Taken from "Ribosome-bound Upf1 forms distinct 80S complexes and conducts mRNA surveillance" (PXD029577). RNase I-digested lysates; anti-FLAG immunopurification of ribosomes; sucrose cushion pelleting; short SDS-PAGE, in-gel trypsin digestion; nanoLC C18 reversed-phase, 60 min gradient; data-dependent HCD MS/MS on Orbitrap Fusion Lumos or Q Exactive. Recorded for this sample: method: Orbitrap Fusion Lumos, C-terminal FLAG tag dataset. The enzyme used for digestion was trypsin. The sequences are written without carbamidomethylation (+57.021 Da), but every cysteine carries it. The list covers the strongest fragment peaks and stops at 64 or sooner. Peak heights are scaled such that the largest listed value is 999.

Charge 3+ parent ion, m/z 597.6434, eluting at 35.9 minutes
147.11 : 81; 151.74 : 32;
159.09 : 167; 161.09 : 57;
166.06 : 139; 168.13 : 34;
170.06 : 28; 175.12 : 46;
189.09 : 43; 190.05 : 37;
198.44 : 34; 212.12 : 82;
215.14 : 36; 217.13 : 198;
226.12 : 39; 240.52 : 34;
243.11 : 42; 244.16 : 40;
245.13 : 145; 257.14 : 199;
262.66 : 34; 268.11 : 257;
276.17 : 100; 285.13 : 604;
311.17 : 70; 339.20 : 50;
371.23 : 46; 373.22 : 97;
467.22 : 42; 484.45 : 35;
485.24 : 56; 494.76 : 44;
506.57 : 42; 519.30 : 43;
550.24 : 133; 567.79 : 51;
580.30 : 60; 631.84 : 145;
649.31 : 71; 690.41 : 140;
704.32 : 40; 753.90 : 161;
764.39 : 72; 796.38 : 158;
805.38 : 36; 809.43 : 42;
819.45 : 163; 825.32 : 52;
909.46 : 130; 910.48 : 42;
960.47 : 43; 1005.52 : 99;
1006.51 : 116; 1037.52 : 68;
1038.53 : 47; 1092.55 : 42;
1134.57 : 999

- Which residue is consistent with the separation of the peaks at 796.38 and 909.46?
  Gap: 113.08 | Match: leucine or isoleucine (L/I) | Residue mass: 113.08

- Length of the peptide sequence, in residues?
  14 residues long.

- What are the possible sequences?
    FHPFKPQLFVCSQR (confidence 0.99)

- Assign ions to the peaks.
  y9 at 1134.57 | b2 at 285.13 | a2 at 257.14 | internal-PF-CO at 217.13 | y12^2 at 753.90 | y6 at 796.38 | internal-PF at 245.13 | y10^2 at 631.84 | y4 at 550.24 | y7 at 909.46 | internal-FK at 276.17 | internal-PFK at 373.22 | y5 at 649.31 | y8 at 1037.52 | y9^2 at 567.79 | internal-PQL at 339.20 | y1 at 175.12 | internal-PQ at 226.12

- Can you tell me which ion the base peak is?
  Ion: y9. m/z: 1134.57. Corresponds to the last 9 residues (PQLFVCSQR), charge 1+.